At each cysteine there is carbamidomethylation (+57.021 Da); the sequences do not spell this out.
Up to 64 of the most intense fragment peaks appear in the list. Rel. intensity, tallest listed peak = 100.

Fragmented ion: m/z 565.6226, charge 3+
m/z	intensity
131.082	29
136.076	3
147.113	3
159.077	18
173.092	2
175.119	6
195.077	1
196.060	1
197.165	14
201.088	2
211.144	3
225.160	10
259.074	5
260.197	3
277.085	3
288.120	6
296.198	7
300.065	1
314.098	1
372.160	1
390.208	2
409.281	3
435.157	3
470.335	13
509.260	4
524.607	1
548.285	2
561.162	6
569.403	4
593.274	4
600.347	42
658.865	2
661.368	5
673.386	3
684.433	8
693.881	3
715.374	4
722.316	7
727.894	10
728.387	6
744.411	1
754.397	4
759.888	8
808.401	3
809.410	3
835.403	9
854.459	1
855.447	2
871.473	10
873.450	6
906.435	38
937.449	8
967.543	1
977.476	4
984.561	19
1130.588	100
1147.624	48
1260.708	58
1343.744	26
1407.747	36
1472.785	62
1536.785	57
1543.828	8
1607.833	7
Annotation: y1 +R = 175.119 | y3 +NT = 390.208 | y5 +PL = 600.347 | y6 +D = 715.374 | y7 +R = 871.473 | y8 +L = 984.561 | y9 +Y = 1147.624 | y10 +L = 1260.708 | y11 +M[Oxidation] = 1407.747 | y12 +E = 1536.785 | y13 +A = 1607.833 | b2 +SA = 159.077 | b3 +E = 288.120 | b4 +M[Oxidation] = 435.157 | y8-NH3 = 967.543 | y9-NH3 = 1130.588 | y11-CH4SO = 1343.744 | y12-CH4SO = 1472.785 | y12-H2O++ = 759.888 | y13-CH4SO = 1543.828 | a2 = 131.082 | internal-AE-CO = 173.092 | internal-AE = 201.088 | internal-PL = 211.144 | internal-EM[Oxidation]-H2O = 259.074 | internal-EM[Oxidation] = 277.085 | internal-YLRD = 548.285 | immonium Y = 136.076
Best candidate: SAEM[Oxidation]LYLRDPLNTR
Certainty: 50%
Other contenders: SAEM[Oxidation]LYIRDPLNTR, 50%
Neutral mass: 1693.846 Da

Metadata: The study covers Spodoptera frugiperda and Trichoplusia ni. Protein digestion was performed with trypsin. Fragment m/z values are singly charged equivalents where a charge could be assigned, and as recorded otherwise.